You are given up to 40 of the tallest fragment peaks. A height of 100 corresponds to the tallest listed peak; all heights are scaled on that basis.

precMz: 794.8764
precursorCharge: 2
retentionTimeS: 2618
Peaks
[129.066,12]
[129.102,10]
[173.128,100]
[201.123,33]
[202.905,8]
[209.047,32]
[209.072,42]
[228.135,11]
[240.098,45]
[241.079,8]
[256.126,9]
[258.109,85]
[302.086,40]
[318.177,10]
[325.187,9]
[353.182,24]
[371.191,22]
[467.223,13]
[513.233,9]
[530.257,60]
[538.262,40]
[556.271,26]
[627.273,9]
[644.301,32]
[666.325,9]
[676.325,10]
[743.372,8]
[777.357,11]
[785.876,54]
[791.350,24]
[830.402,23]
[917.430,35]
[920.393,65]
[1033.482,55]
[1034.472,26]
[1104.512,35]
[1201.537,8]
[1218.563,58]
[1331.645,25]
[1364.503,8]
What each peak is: 676.325 is y5, 791.350 is y6 +D, 920.393 is y7 +E, 1033.482 is y8 +L, 1104.512 is y9 +A, 1218.563 is y10 +N, 1331.645 is y11 +L, 666.325 is y11²⁺, 258.109 is b2 +EQ, 371.191 is b3 +L, 556.271 is b5 +NA, 129.102 is y1-H2O, 1201.537 is y10-NH3, 240.098 is b2-H2O, 241.079 is b2-NH3, 353.182 is b3-H2O, 467.223 is b4-H2O, 538.262 is b5-H2O, 785.876 is precursor-H2O²⁺, 228.135 is LN internal
Rank 1: EQLNALEDDEERK 99%
PTMs: none
Calculated mass: 1587.7376 Da
Precursor error: +0.4 ppm
Bonds covered: 7 of 12
Order taken from the database: E1-Q2, D9-K13
Apparently also in the isolation window: TVNYDSHDETDSVSSVNPDNGK, 3+, precursor 794.01. Ions: 201.123 is b2, 318.177 is y3, 530.257 is y5, 644.301 is y6, 743.372 is y7, 830.402 is y8, 917.430 is y9

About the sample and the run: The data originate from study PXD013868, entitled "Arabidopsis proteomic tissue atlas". Sample species: Arabidopsis thaliana. Conditions of this sample: strain: Columbia-0; genotype: wild type. Protease for the digest: trypsin. MS/MS on Q Exactive HF, fragmentation by HCD.